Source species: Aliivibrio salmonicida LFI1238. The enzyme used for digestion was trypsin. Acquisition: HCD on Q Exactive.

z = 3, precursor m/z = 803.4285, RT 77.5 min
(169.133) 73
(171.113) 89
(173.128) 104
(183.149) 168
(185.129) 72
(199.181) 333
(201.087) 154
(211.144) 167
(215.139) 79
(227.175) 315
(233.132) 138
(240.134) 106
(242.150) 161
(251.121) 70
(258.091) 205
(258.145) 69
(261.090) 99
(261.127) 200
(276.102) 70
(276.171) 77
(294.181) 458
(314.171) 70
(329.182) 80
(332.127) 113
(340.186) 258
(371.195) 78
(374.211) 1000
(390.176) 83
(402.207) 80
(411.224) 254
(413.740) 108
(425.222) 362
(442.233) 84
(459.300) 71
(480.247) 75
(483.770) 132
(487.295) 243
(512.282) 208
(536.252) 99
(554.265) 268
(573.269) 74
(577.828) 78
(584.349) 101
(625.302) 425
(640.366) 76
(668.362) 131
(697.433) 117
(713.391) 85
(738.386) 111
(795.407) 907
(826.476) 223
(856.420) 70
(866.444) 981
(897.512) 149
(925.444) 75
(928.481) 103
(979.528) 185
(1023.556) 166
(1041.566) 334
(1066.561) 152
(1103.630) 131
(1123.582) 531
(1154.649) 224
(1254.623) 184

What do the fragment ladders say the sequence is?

Since the precursor at m/z 803.4285 has charge 3+, its neutral mass is 2407.264 Da.

Series: y; read from: C-terminus; start: water plus a proton (19.018):
y2 294.181: +275.163 = possibly F + K (order not shown)
y3 425.222: +131.041 = M
y4 554.265: +129.043 = E
y5 625.302: +71.037 = A
y6 738.386: +113.084 = L/I
y7 795.407: +57.021 = G
y8 866.444: +71.037 = A
y9 979.528: +113.084 = L/I
y10 1066.561: +87.033 = S
y11 1123.582: +57.021 = G
y12 1254.623: +131.041 = M
Beyond the last y ion, up to the whole peptide (MH+): 1153.65 = an open gap

Start at 1.007 (a proton) and follow the b series from the N-terminus:
b2 227.175: +226.168 = a mass that would fit L/I + L/I
b3 374.211: +147.036 = M(+15.99)
b4 487.295: +113.084 = L/I
b5 584.349: +97.054 = P
b6 697.433: +113.084 = L/I
b7 826.476: +129.043 = E
b8 897.512: +71.036 = A
b10 1041.566: +144.054 = possibly G + S (order not shown)
b11 1154.649: +113.083 = L/I

Reading, N- to C-terminus: <226.168>M(ox)LPLEA<144.054>LMGSLAGLAEM<275.163> (unresolved stretches are given as masses). L = Leu or Ile.

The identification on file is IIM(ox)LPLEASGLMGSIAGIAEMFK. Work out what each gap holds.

226.168 Da is II, whose residues add up to 226.168.
144.054 Da is SG, whose residues add up to 144.053.
275.163 Da is FK, whose residues add up to 275.163.
The whole peptide comes to 2407.256 Da, against 2407.264 measured.

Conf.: 0.99
Fragment matches:
- 171.113: internal GL
- 183.149: internal LP-CO
- 185.129: internal IA
- 199.181: a2
- 201.087: internal EA
- 211.144: internal LP
- 227.175: b2
- 233.132: internal IM(ox)-CO
- 240.134: internal SGL-H2O
- 242.150: internal IAG
- 258.091: internal MGS-H2O
- 258.145: internal SGL
- 261.090: internal EM
- 261.127: internal IM(ox)
- 276.102: internal MGS
- 276.171: y2-H2O
- 294.181: y2
- 314.171: internal LEA
- 329.182: internal ASGL
- 332.127: internal AEM
- 340.186: internal PLE
- 371.195: internal GIAE
- 374.211: b3
- 411.224: internal PLEA
- 425.222: y3
- 459.300: a4
- 487.295: b4
- 536.252: y4-H2O
- 554.265: y4
- 584.349: b5
- 625.302: y5
- 697.433: b6
- 738.386: y6
- 795.407: y7
- 826.476: b7
- 856.420: y17^2+
- 866.444: y8
- 897.512: b8
- 979.528: y9
- 1023.556: b10-H2O
- 1041.566: b10
- 1066.561: y10
- 1123.582: y11
- 1154.649: b11
- 1254.623: y12